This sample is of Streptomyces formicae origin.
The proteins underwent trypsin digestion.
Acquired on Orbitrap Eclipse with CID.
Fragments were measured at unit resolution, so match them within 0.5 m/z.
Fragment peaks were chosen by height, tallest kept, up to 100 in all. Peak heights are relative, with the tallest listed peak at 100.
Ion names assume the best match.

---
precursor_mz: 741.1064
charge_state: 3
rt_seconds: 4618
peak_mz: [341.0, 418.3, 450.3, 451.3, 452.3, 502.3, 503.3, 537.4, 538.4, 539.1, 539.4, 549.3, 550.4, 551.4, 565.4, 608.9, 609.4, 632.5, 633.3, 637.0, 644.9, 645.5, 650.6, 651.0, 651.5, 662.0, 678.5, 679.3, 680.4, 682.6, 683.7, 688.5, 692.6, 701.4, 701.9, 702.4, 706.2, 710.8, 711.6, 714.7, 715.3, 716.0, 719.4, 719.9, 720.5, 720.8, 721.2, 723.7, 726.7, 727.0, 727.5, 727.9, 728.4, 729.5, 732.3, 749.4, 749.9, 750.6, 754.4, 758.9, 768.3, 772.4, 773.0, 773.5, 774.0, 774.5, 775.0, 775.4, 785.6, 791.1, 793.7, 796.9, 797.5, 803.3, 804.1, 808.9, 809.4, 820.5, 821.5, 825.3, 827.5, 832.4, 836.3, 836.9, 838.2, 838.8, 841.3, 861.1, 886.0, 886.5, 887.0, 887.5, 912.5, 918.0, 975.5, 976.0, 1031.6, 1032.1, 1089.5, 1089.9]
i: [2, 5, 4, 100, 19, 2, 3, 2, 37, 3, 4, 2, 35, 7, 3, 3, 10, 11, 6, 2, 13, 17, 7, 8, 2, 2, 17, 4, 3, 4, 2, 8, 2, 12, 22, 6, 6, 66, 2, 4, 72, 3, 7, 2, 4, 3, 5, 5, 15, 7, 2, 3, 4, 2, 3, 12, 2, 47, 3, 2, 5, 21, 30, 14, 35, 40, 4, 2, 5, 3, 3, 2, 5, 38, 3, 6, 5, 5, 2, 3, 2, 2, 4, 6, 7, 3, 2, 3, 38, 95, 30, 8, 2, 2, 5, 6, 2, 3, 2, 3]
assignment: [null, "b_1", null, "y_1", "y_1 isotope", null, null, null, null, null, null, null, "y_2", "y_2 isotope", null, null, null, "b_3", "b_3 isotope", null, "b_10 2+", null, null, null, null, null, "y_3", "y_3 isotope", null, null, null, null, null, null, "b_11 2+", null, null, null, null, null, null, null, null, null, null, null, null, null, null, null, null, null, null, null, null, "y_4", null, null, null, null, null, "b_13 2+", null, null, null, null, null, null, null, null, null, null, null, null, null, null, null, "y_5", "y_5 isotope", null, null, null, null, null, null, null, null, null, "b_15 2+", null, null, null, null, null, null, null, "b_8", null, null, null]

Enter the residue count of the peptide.
16 residues.

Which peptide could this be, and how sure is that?
[+304.2071]-LTISPAGSQELAAQVK[+304.2071]
Match probability: 99%